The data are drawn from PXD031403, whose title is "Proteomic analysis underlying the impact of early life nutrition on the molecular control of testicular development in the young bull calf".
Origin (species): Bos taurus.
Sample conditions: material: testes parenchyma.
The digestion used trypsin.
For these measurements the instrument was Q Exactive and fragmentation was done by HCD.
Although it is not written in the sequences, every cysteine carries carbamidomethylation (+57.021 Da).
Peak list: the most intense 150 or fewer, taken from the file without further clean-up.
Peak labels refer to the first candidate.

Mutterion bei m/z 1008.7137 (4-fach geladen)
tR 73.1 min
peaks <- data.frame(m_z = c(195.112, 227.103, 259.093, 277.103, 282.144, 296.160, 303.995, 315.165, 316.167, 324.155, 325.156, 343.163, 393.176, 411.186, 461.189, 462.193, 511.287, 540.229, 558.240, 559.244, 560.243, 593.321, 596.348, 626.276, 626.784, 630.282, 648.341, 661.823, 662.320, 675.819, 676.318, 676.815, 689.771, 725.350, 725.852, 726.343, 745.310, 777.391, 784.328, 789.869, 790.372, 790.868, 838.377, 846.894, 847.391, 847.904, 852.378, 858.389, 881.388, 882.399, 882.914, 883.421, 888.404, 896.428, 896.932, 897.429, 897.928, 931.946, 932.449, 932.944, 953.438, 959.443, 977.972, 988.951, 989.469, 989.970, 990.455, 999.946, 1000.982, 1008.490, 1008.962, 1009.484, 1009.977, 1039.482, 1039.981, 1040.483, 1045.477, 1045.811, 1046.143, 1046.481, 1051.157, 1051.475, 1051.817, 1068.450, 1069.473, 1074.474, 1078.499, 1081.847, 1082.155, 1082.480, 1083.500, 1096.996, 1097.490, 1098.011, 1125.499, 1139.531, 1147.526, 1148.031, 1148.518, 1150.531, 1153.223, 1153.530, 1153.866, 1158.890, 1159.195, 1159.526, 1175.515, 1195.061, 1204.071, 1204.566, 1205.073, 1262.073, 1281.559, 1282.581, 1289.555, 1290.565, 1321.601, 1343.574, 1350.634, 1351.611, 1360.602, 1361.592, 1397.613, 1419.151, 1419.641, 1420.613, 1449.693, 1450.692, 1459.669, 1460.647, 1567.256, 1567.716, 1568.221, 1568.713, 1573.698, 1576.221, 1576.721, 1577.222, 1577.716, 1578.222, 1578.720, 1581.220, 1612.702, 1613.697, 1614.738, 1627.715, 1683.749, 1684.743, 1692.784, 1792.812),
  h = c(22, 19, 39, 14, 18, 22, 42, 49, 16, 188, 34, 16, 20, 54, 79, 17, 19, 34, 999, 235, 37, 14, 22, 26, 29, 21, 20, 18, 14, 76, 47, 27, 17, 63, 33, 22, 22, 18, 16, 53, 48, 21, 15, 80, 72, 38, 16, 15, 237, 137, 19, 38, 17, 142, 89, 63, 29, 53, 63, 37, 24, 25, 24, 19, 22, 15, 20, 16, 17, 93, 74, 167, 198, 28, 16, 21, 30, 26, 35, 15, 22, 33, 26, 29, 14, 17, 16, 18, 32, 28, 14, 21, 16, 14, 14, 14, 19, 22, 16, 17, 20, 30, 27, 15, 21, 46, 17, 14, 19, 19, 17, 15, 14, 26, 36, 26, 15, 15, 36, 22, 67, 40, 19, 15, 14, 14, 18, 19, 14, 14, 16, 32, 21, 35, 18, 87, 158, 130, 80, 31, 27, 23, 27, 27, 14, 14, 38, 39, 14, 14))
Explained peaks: 195.112 = int(PP), 227.103 = int(PE), 259.093 = y2-H2O, 277.103 = y2, 282.144 = int(PPS), 315.165 = b3, 316.167 = b3 isotope, 324.155 = int(PPE), 325.156 = int(PPE) isotope, 343.163 = int(VEN), 411.186 = int(EPPS), 461.189 = y4, 462.193 = y4 isotope, 511.287 = b5, 540.229 = y5-H2O, 558.240 = y5, 559.244 = y5 isotope, 560.243 = y5 2nd isotope, 626.276 = b10++, 626.784 = b10++ isotope, 648.341 = b6, 675.819 = b11++, 676.318 = b11++ isotope, 676.815 = b11++ 2nd isotope, 725.350 = b12++, 725.852 = b12++ isotope, 777.391 = b7, 784.328 = y7, 789.869 = b13++, 790.372 = b13++ isotope, 790.868 = b13++ 2nd isotope, 838.377 = b14-NH3++, 846.894 = b14++, 847.391 = b14++ isotope, 881.388 = y8, 882.399 = y8 isotope, 896.428 = b15++, 896.932 = b15++ isotope, 897.429 = b15++ 2nd isotope, 897.928 = b15++ 3rd isotope, 931.946 = b16++, 932.449 = b16++ isotope, 932.944 = b16++ 2nd isotope, 1039.482 = b18++, 1039.981 = b18++ isotope, 1040.483 = b18++ 2nd isotope, 1051.157 = b27+++, 1083.500 = b28+++, 1096.996 = b19++, 1097.490 = b19++ isotope, 1147.526 = b20++, 1148.031 = b20++ isotope, 1195.061 = b21-H2O++, 1204.071 = b21++, 1204.566 = b21++ isotope, 1205.073 = b21++ 2nd isotope, 1281.559 = y11, 1350.634 = b11, 1449.693 = b12, 1450.692 = b12 isotope, 1567.716 = b27-NH3++, 1568.221 = b27-NH3++ isotope, 1568.713 = b27-NH3++ 2nd isotope, 1576.221 = b27++, 1576.721 = b27++ isotope, 1577.222 = b27++ 2nd isotope, 1577.716 = b27++ 3rd isotope, 1683.749 = y29-H2O++, 1692.784 = b14
Possible identities:
* KADPVHECQWVVENVANTDTLDTQREDPPEPPSEE (0.99)
Modifications: only the fixed ones; Calculated mass: 4030.8127 Da; Precursor error: +3.2 ppm; Bonds covered: 21 of 34; Species: Bos taurus; Order not fixed by the main ion series: K1-D3, P4-V5, C8-W10, N17-T18, D22-Q24, R25-D27, P29-E30, P32-S33